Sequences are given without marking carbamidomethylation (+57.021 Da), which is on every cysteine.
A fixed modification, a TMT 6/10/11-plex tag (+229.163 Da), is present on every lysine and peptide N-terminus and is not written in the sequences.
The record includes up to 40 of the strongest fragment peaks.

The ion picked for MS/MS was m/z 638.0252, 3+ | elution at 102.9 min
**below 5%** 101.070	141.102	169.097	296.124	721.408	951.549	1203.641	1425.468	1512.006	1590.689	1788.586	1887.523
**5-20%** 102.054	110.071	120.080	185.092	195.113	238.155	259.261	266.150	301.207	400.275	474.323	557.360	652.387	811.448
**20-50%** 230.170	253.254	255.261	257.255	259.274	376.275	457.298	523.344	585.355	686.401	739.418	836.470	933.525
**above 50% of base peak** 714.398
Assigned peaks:
| m/z | ion |
|---|---|
| 376.275 | y1 +K |
| 523.344 | y2 +F |
| 652.387 | y3 +E |
| 739.418 | y4 +S |
| 836.470 | y5 +P |
| 933.525 | y6 +P |
| 301.207 | b1 +A |
| 400.275 | b2 +V |
| 457.298 | b3 +G |
| 585.355 | b4 +Q |
| 714.398 | b5 +E |
| 811.448 | b6 +P |
| 721.408 | y4-H2O |
| 557.360 | a4 |
| 686.401 | a5 |
| 141.102 | int(PA-CO) |
| 169.097 | int(PA) |
| 185.092 | int(PS) |
| 195.113 | int(PP) |
| 266.150 | int(PPA) |
| 101.070 | Imm-Q |
| 102.054 | Imm-E |
| 120.080 | Imm-F |
| 230.170 | intact tag |
Possible peptides: {"AVGQEPPAPPSEFK": "99%"}
Precursor mass error: +1.6 ppm | Backbone bonds with an ion: 12 of 13 | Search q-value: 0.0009 | Protein match: Transglutaminase-like domain-containing protein (MGAL_10B086807, A0A8B6H439) | Protein positions: 605-618 | Measured neutral mass: 1911.054 Da

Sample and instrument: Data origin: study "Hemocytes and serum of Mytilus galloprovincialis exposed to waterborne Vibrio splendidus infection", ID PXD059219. The origin of the sample is Mytilus galloprovincialis. Recorded for this sample: run type: fraction series; material: hemocytes; tmt mix: 5 control and 5 Vibrio splendidus infected pools; fraction: high pH fraction 4. Proteins were subjected to digestion with trypsin. Acquired on LTQ Orbitrap Elite.